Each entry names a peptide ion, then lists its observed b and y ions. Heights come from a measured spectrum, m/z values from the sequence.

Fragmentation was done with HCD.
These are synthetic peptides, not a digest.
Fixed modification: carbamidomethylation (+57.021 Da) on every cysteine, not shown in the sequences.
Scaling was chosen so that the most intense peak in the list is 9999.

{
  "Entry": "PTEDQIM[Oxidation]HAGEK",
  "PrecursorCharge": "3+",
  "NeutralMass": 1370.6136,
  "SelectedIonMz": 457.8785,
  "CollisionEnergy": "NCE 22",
  "masses": [147.1128, 199.1077, 271.1401, 328.1503, 333.1768, 344.6578, 401.1998, 404.2140, 443.1772, 465.2291, 484.7108, 520.2293, 522.7426, 541.2729, 548.7401, 571.2358, 587.2639, 613.2614, 637.7877, 684.3199, 688.3083, 801.3923, 831.3553, 1044.4779],
  "heights": [1034, 1692, 381, 259, 719, 661, 568, 1028, 1360, 1579, 950, 667, 1521, 2259, 281, 2217, 5839, 3093, 9999, 927, 1919, 269, 82, 196],
  "assignment": ["y1", "b2", "y5++", "b3", "y3", "y6++", "y7++", "y4", "b4", "y8++", "b8++", "b9++", "y9++", "y5", "b10++", "b5", "y10++", "b11++", "y11++", "b6", "y6", "y7", "b7", "y9"]
}

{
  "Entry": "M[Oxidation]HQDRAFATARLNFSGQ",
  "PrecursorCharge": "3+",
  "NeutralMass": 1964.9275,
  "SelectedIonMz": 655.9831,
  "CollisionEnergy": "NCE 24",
  "masses": [147.0764, 204.0979, 285.1016, 291.1299, 342.6477, 378.1663, 413.1602, 438.1983, 451.7005, 487.2191, 497.2592, 528.1871, 532.7778, 537.7429, 552.2413, 573.2615, 651.3120, 665.3253, 707.8541, 719.8811, 755.3253, 764.8755, 821.4265, 838.4097, 841.4239, 881.9257, 892.4636, 910.4365, 973.4308, 993.5112, 1064.5483, 1211.6167],
  "heights": [9999, 6581, 2004, 2968, 451, 1034, 341, 1625, 2350, 3081, 285, 346, 150, 1317, 481, 463, 1362, 220, 1104, 524, 251, 2922, 476, 5034, 4414, 7157, 647, 9975, 265, 1113, 895, 205],
  "assignment": ["y1", "y2", "b2", "y3", "b5++", "b6++", "b3", "y4", "b7++", "b8++", "y9++", "b4", "y10++", "b9++", "y5", "b10++", "b11++", "y6", "b12++", "y13++", "b6", "b13++", "y7", "b14++", "y15++", "b15++", "y8", "b16++", "b8", "y9", "y10", "y11"]
}

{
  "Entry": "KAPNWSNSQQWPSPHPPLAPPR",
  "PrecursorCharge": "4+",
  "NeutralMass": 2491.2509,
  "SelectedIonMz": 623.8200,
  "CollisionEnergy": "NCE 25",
  "masses": [175.1190, 200.1394, 369.2245, 374.2292, 389.2207, 411.2350, 443.2143, 451.2472, 491.2851, 507.2436, 534.8011, 571.2729, 583.3275, 597.3143, 603.6445, 664.3126, 676.3671, 684.3464, 740.3964, 765.0469, 798.3893, 885.4213, 1013.4799, 1141.5385],
  "heights": [113, 427, 138, 770, 1044, 139, 524, 384, 1256, 414, 369, 1182, 9999, 438, 149, 1131, 3288, 240, 1108, 223, 422, 317, 511, 922],
  "assignment": ["y1", "b2", "y3", "y7++", "y11+++", "b4", "b8++", "y12+++", "y9++", "b9++", "y10++", "b10++", "y11++", "b5", "y16+++", "b11++", "y12++", "b6", "y13++", "y20+++", "b7", "b8", "b9", "b10"]
}